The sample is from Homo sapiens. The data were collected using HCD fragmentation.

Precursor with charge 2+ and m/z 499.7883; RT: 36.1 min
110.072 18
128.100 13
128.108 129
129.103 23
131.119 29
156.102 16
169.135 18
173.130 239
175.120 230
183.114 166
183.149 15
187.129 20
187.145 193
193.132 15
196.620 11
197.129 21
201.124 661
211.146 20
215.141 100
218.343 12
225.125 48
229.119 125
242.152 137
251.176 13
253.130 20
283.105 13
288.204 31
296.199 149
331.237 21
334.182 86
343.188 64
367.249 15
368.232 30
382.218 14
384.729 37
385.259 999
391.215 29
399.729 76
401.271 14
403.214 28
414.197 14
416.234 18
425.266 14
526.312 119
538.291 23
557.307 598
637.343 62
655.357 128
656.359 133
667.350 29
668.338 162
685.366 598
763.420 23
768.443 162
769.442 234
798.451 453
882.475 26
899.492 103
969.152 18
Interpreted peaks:
173.130 → a2
175.120 → y1
183.114 → b2-H2O
183.149 → int PL-CO
187.145 → int TL-CO
197.129 → int TL-H2O
201.124 → b2
211.146 → int PL
215.141 → int TL
242.152 → int LQ
288.204 → y2
296.199 → b3-H2O
334.182 → y6-H2O++
343.188 → y6++
367.249 → y3-H2O
368.232 → y3-NH3
385.259 → y3
391.215 → y7-NH3++
399.729 → y7++
414.197 → int LQGD
557.307 → y5
667.350 → y6-H2O
668.338 → y6-NH3
685.366 → y6
798.451 → y7
882.475 → y8-NH3
899.492 → y8
First choice: VTLQGDPLR
Assignment confidence: 99%
Theoretical neutral mass: 997.5556 Da | Precursor error: +6.4 ppm | Cleavages seen: 7 of 8 | Residues the ladder does not order: G5-D6